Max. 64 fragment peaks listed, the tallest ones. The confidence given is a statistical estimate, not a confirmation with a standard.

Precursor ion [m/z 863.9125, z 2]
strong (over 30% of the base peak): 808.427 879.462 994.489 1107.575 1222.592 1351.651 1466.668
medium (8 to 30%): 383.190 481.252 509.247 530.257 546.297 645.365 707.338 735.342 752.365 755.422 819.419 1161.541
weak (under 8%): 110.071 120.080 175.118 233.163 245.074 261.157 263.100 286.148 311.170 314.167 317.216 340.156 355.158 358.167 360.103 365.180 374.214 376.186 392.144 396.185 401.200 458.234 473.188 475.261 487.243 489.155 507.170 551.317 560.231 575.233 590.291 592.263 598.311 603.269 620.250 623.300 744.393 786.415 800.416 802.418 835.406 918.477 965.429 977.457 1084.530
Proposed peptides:
1. LFDEDLDAYVATAQR (prob. 99%)
Elemental formula: C76H115N19O27
Bond coverage: 12 of 14
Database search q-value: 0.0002
Residues the ladder does not order: L1-F2, A13-Q14
Assignments: 1466.668 y13; 994.489 y9; 879.462 y8; 1107.575 y10; 1222.592 y11; 808.427 y7; 1351.651 y12; 645.365 y6; 546.297 y5; 233.163 a2; 475.261 y4; 507.170 int(FDED); 620.250 b5; 360.103 int(DED); 374.214 y3; 376.186 b3; 977.457 y9-NH3; 120.080 immonium F; 473.188 int(DEDL); 261.157 b2; 245.074 int(DE); 175.118 y1; 263.100 int(FD); 458.234 y4-NH3; 392.144 int(FDE); 286.148 y2-NH3

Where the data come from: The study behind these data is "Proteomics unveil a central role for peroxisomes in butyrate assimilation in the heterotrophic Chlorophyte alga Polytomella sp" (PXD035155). Sample origin: Polytomella sp. SAG 198.80. The sample: strain: SAG 198.80; material: cells; medium: HAP medium with acetate (1 gC/L); time: exponential growth phase. Peptides were produced with trypsin as the protease. The peptides were measured on Q Exactive HF.